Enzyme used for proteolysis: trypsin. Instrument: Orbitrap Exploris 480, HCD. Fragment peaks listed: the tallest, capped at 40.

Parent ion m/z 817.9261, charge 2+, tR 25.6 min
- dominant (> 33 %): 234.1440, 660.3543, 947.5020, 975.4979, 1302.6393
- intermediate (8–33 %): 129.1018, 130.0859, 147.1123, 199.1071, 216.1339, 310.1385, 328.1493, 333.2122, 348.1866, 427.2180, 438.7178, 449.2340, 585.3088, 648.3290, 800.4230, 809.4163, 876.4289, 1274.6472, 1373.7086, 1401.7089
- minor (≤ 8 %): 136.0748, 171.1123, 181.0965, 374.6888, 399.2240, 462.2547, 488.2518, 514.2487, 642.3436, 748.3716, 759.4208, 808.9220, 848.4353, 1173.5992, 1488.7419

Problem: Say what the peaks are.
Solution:
mz,ion
147.1123,y(1)
234.1440,y(2)
333.2122,y(3)
462.2547,y(4)
660.3543,y(6)
759.4208,y(7)
585.3088,b(6)
748.3716,b(7)
374.6888,b(7)²⁺
876.4289,b(8)
438.7178,b(8)²⁺
975.4979,b(9)
488.2518,b(9)²⁺
1173.5992,b(11)
1302.6393,b(12)
1401.7089,b(13)
1488.7419,b(14)
129.1018,y(1)-H2O
130.0859,y(1)-NH3
216.1339,y(2)-H2O
642.3436,y(6)-H2O
848.4353,a(8)
947.5020,a(9)
1274.6472,a(12)
1373.7086,a(13)
808.9220,prec-H2O²⁺
809.4163,prec-NH3²⁺
171.1123,internal IG
181.0965,internal PT-H2O
199.1071,internal PT
310.1385,internal PTE-H2O
328.1493,internal PTE
427.2180,internal VPTE
514.2487,internal PTEVS
136.0748,Y immonium

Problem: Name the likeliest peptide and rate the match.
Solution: RIGGSNYQVPTEVSK, 99%

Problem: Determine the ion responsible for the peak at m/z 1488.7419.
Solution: The peak at m/z 1488.7419 is the ion b(14), which here means the first 14 residues (RIGGSNYQVPTEVS), charge 1+.

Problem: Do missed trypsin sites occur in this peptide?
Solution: Count: 1. Location: after R1.

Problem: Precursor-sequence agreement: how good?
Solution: That is an error of -2.9 ppm, since the calculated m/z is 817.9285.

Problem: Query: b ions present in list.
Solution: b6, b7, b8, b9, b11, b12, b13 and b14.